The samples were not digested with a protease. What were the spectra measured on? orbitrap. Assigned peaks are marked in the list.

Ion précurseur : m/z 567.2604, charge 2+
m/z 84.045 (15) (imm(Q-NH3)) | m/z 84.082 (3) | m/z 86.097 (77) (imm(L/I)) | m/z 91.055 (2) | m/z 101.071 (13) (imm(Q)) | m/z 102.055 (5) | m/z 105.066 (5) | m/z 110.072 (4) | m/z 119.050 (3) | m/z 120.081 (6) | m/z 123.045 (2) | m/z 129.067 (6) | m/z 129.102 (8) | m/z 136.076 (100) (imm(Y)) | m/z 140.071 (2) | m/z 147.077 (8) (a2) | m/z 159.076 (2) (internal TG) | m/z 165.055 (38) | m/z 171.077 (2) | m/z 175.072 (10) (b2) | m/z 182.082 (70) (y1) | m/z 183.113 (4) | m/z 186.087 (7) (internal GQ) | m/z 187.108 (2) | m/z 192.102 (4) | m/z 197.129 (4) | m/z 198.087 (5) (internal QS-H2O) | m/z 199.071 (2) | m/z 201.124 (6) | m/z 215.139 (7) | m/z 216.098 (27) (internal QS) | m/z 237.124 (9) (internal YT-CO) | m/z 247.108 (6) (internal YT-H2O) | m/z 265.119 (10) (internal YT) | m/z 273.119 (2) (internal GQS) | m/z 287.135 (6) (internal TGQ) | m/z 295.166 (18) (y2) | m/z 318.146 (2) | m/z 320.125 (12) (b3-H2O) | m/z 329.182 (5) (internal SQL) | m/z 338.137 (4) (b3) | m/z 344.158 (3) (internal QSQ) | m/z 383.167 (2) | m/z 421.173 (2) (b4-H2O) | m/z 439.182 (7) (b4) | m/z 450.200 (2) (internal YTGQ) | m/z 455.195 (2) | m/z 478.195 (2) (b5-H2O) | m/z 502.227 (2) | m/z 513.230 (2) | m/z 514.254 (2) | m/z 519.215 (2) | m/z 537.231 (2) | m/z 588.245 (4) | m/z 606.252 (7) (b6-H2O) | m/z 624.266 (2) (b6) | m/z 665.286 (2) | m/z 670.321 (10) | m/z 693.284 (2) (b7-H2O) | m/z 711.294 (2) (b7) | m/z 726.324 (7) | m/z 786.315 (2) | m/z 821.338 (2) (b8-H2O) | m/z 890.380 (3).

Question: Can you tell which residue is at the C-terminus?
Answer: Y (tyrosine).

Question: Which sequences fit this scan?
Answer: SSYTGQSQLY (almost certain)

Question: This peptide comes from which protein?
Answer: Protein transport protein Sec31A (SEC31A, O94979), residues 917 to 926.

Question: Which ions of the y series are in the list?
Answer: y1 and y2.